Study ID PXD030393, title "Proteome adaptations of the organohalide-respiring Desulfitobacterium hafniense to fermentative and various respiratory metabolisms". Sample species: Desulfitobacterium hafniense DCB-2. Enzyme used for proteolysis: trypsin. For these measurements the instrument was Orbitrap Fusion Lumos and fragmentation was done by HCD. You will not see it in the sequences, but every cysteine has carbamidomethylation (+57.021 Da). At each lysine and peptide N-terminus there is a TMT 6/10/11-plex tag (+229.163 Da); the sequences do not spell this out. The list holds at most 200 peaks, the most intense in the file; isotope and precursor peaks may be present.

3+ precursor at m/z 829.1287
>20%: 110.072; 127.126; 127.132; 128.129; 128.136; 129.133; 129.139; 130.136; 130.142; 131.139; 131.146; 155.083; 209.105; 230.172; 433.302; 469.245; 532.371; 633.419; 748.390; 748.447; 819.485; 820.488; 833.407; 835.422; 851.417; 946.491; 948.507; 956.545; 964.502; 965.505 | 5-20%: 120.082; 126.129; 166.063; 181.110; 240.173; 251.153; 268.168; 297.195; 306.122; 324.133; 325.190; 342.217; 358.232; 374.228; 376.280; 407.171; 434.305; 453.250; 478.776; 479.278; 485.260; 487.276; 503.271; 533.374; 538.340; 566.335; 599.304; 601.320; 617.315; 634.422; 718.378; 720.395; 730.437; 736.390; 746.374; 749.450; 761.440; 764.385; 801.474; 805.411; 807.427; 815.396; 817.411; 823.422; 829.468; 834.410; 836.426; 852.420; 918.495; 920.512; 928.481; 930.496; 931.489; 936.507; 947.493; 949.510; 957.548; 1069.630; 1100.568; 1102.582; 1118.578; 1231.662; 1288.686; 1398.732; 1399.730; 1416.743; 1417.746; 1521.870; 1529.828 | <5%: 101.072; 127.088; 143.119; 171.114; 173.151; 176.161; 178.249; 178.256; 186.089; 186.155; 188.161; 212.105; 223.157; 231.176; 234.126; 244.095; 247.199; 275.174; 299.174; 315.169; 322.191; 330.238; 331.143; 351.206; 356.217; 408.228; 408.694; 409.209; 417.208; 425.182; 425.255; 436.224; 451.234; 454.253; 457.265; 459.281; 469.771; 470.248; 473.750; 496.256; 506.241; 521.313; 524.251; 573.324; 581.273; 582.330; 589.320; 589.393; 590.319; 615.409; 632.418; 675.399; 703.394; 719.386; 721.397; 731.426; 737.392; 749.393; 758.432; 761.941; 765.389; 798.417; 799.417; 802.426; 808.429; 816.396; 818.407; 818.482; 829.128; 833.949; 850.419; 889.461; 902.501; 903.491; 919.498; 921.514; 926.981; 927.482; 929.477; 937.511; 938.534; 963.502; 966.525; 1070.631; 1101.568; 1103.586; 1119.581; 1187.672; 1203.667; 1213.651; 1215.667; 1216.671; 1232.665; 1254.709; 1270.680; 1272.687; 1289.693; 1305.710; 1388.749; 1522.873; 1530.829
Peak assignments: nothing assigned
Call: not identified
Precursor neutral mass: 2484.364 Da